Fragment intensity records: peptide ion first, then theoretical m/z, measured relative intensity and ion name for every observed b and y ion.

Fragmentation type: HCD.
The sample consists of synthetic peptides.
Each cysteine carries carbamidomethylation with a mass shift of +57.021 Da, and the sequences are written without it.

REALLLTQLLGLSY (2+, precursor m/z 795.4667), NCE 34
182.081 = 38 y1
269.113 = 100 y2
286.151 = 2 b2
357.188 = 3 b3
382.197 = 5 y3
399.248 = 27 b7^2+
439.219 = 3 y4
463.277 = 32 b8^2+
470.272 = 15 b4
519.819 = 57 b9^2+
552.303 = 5 y5
576.361 = 8 b10^2+
583.356 = 44 b5
604.872 = 10 b11^2+
661.414 = 1 b12^2+
665.387 = 2 y6
696.440 = 63 b6
704.930 = 2 b13^2+
797.488 = 19 b7
925.547 = 99 b8
1038.631 = 66 b9
1151.715 = 42 b10
1208.736 = 85 b11
1321.820 = 21 b12
1408.852 = 1 b13

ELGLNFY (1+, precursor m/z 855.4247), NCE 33
182.081 = 8 y1
243.134 = 25 b2
300.155 = 100 b3
329.150 = 42 y2
413.239 = 14 b4
443.193 = 10 y3
527.282 = 14 b5
674.351 = 11 b6

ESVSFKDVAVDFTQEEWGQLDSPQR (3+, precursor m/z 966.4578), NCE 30
175.119 = 20 y1
217.082 = 4 b2
400.230 = 43 y3
487.262 = 100 y4
589.290 = 3 b11^2+
602.289 = 38 y5
713.348 = 5 b13^2+
715.373 = 29 y6
793.373 = 6 b7
843.432 = 24 y7
892.441 = 19 b8
900.453 = 95 y8
963.478 = 17 b9
1062.547 = 17 b10
1086.533 = 50 y9
1177.573 = 23 b11
1215.575 = 27 y10
1344.618 = 12 y11
1472.676 = 6 y12

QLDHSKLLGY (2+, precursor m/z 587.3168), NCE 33
182.081 = 100 y1
239.103 = 59 y2
242.150 = 6 b2
352.187 = 15 y3
357.177 = 4 b3
409.232 = 13 y7^2+
411.727 = 3 b7^2+
466.745 = 10 y8^2+
494.236 = 2 b4
496.780 = 8 b9^2+
523.287 = 6 y9^2+
593.366 = 9 y5
680.398 = 16 y6
709.363 = 9 b6
822.447 = 11 b7
932.484 = 15 y8
935.531 = 7 b8

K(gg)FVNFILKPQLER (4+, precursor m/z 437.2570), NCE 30
175.119 = 4 y1
304.162 = 2 y2
321.682 = 19 y5^2+
385.730 = 15 y6^2+
390.214 = 15 b2
417.246 = 4 y3
442.272 = 23 y7^2+
489.282 = 10 b3
498.814 = 12 y8^2+
545.304 = 3 y4
572.348 = 10 y9^2+
603.325 = 10 b4
629.369 = 10 y10^2+
642.357 = 100 y5
750.393 = 10 b5
770.452 = 13 y6
883.536 = 12 y7
996.620 = 2 y8

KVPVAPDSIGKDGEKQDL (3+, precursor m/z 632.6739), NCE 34
132.102 = 18 y1
228.171 = 53 b2
247.129 = 18 y2
375.187 = 18 y3
495.249 = 6 y9^2+
503.282 = 24 y4
595.307 = 12 y11^2+
689.346 = 18 y6
701.346 = 100 y13^2+
736.865 = 94 y14^2+
786.399 = 18 y15^2+
804.373 = 18 y7
834.926 = 53 y16^2+
932.468 = 6 y8
989.490 = 47 y9
1189.606 = 12 y11
1304.633 = 6 y12
1401.686 = 24 y13